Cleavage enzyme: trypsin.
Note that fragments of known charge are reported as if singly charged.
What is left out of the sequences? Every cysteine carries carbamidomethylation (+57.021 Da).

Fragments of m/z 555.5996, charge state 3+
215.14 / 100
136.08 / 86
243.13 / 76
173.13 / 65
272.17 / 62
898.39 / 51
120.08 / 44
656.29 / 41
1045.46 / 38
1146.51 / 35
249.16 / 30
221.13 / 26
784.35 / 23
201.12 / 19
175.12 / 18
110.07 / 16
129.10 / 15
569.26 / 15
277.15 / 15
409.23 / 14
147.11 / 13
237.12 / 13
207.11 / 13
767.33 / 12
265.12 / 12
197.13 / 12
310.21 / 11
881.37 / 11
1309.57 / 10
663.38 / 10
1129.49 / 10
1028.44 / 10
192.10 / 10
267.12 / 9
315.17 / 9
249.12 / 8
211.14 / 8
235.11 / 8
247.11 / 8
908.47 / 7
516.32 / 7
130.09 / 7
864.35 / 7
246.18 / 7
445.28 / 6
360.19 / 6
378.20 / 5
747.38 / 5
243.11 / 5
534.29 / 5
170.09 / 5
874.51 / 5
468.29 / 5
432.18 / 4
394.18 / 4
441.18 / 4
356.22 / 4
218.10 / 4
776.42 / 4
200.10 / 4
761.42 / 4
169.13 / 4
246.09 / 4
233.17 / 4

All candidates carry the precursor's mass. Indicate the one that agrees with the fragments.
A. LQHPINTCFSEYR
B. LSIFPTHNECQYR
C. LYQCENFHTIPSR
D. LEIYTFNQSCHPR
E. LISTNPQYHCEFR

D
In terms of matched b and y ions, the counts are 1 for A, 2 for B, 2 for C, 11 for D and 1 for E.

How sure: confident
Ions assigned:
y1: 175.12
y2: 272.17
y3: 409.23
y4: 569.26
y5: 656.29
y6: 784.35
y7: 898.39
y8: 1045.46
y9: 1146.51
y10: 1309.57
b2: 243.13
y6-NH3: 767.33
y7-NH3: 881.37
y8-NH3: 1028.44
y9-NH3: 1129.49
a2: 215.14
TF-CO internal: 221.13
YT-CO internal: 237.12
NQ internal: 243.11
YT-H2O internal: 247.11
TF internal: 249.12
IY-CO internal: 249.16
YT internal: 265.12
IY internal: 277.15
IYT-H2O internal: 360.19
IYT internal: 378.20
Imm-H: 110.07
Imm-F: 120.08
Imm-Y: 136.08